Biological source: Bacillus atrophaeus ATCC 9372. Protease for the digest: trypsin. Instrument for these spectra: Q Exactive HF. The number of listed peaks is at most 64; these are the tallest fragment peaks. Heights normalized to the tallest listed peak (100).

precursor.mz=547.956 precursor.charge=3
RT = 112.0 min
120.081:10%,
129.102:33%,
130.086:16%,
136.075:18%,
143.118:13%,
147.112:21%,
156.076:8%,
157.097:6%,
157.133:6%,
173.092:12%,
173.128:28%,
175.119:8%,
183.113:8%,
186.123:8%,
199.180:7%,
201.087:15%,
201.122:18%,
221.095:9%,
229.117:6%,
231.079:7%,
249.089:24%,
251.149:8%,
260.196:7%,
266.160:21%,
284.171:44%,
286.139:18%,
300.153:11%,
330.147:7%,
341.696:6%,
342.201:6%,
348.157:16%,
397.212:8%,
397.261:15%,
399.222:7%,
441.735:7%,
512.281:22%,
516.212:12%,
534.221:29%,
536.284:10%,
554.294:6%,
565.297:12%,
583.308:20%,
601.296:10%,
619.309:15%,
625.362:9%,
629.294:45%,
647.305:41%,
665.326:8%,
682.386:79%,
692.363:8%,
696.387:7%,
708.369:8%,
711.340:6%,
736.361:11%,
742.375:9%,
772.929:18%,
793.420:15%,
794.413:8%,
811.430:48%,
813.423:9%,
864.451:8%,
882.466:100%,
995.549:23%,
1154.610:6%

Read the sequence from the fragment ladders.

The precursor m/z of 547.956 at charge 3+ translates to a neutral mass of 1640.846 Da.

We read the y series from the C-terminus, starting from water plus a proton (19.018):
y1 147.112: +128.094 = K
y2 284.171: +137.059 = H
y4 512.281: +228.110 = a gap consistent with D + L/I, or E + V, or M + P
y5 625.362: +113.081 = L/I
y6 682.386: +57.024 = G
y7 811.430: +129.044 = E
y8 882.466: +71.036 = A
y9 995.549: +113.083 = L/I
The last y ion falls 646.30 short of MH+, which corresponds to a gap of unknown composition

The b series goes from the N-terminus, and its starting value is a proton (1.007):
b2 249.089: +248.082 = a gap consistent with M(+15.99) + T
b3 348.157: +99.068 = V
b 534.221: +186.064 = a gap consistent with W, or A + D, or E + G
b 647.305: +113.084 = L/I

These steps get as far as {248.082}V{186.064}LLAEGL{228.110}HK, leaving the gaps open. Any L could be I.

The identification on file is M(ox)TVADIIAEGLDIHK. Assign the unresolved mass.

M(ox)T weighs 248.083, for the gap of 248.082.
AD weighs 186.064, for the gap of 186.064.
DI weighs 228.111, for the gap of 228.110.
Total: 1640.844 Da calculated, 1640.846 Da from the precursor.

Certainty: 99%
Ions assigned:
m/z 147.112: y1
m/z 284.171: y2
m/z 512.281: y4
m/z 625.362: y5
m/z 682.386: y6
m/z 341.696: y6^2
m/z 811.430: y7
m/z 882.466: y8
m/z 441.735: y8^2
m/z 995.549: y9
m/z 249.089: b2
m/z 348.157: b3
m/z 534.221: b5
m/z 647.305: b6
m/z 129.102: y1-H2O
m/z 130.086: y1-NH3
m/z 266.160: y2-H2O
m/z 793.420: y7-H2O
m/z 397.212: y7-H2O^2
m/z 864.451: y8-H2O
m/z 231.079: b2-H2O
m/z 330.147: b3-H2O
m/z 516.212: b5-H2O
m/z 583.308: b6-CH4SO
m/z 629.294: b6-H2O
m/z 696.387: b7-CH4SO
m/z 742.375: b7-H2O
m/z 221.095: a2
m/z 619.309: a6
m/z 173.092: int AE-CO
m/z 173.128: int TV-CO
m/z 183.113: int TV-H2O
m/z 201.087: int AE
m/z 201.122: int TV
m/z 229.117: int DI
m/z 251.149: int IH
m/z 286.139: int VAD
m/z 300.153: int ADI
m/z 342.201: int DII
m/z 399.222: int VADI